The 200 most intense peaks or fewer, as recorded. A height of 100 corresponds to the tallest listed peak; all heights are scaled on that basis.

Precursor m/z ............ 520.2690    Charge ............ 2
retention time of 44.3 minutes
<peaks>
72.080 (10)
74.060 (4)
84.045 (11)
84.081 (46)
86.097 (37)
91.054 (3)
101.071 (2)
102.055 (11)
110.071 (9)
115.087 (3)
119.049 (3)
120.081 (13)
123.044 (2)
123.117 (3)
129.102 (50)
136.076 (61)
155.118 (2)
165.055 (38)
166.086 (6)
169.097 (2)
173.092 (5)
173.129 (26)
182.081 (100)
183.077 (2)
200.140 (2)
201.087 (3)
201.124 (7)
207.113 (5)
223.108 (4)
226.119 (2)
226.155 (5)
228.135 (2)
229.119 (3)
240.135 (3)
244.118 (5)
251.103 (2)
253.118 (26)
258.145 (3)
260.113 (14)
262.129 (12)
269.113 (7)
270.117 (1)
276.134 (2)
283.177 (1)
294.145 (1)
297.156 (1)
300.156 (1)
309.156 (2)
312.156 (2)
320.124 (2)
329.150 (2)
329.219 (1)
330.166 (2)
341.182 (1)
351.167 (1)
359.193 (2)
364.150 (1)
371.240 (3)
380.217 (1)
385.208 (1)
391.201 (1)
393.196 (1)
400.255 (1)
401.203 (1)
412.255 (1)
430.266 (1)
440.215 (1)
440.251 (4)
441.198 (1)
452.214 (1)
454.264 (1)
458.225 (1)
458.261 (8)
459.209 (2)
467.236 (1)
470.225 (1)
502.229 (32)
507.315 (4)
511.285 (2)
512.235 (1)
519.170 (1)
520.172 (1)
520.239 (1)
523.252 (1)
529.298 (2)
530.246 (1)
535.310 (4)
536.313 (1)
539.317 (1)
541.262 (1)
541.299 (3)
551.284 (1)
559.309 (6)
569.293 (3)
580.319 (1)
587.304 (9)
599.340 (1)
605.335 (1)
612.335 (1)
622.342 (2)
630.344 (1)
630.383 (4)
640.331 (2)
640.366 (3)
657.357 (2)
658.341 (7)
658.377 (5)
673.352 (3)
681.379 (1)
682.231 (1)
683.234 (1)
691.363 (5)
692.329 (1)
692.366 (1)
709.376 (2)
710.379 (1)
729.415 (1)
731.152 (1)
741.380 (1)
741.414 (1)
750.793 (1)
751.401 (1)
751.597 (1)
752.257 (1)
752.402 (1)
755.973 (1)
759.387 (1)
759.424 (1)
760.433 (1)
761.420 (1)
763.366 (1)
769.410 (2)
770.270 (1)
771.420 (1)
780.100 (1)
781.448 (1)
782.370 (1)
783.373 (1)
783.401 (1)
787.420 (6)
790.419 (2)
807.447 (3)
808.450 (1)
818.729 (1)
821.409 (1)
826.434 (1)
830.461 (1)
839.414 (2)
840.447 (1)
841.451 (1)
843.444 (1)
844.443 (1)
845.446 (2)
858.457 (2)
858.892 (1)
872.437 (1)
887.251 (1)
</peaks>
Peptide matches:
1. SIKETVEAY	0.99
Theoretical neutral mass: 1038.5233 Da; Precursor error: +0.1 ppm
Ion assignments:
ion	m/z
y1	182.081
y2	253.118
y7	839.414
b2	201.124
b3	329.219
b4	458.261
b5	559.309
b6	658.377
b7	787.420
b8	858.457
y3-H2O	364.150
y7-H2O	821.409
b4-H2O	440.251
b5-H2O	541.299
b6-H2O	640.366
b7-H2O	769.410
b7-H2O^2	385.208
b8-H2O	840.447
a2	173.129
a4	430.266
a6	630.383
a7	759.424
a8	830.461
int EA-CO	173.092
int EA-H2O	183.077
int EA	201.087
int VE	229.119
int KE-H2O	240.135
int KE	258.145
int VEA	300.156
int ETV-H2O	312.156
int ETV	330.166
int KET-H2O	341.182
int KET	359.193
int TVEA	401.203
int ETVE	459.209
V immonium	72.080
T immonium	74.060
E-H2O immonium	84.045
K-NH3 immonium	84.081
L/I immonium	86.097
E immonium	102.055
Y immonium	136.076
a7 iso1	760.433
b8-H2O iso1	841.451

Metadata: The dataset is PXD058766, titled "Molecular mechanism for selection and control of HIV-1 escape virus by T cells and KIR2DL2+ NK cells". The study's record names Homo sapiens and Human immunodeficiency virus 1. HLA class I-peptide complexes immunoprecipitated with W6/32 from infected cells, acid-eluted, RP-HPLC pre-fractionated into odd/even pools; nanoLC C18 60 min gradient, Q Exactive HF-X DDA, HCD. Sample conditions: strain: CD4.221-C*12:02; material: B lymphoblastoid cells; treatment: HIV-1 NL4-3 PolV472A infection; genotype: virus Pol V472A mutant; time: 3 days post infection; extract: HLA class I peptides (W6/32 immunoprecipitation); fraction: even fraction pool. No protease digestion was performed before the peptides were measured.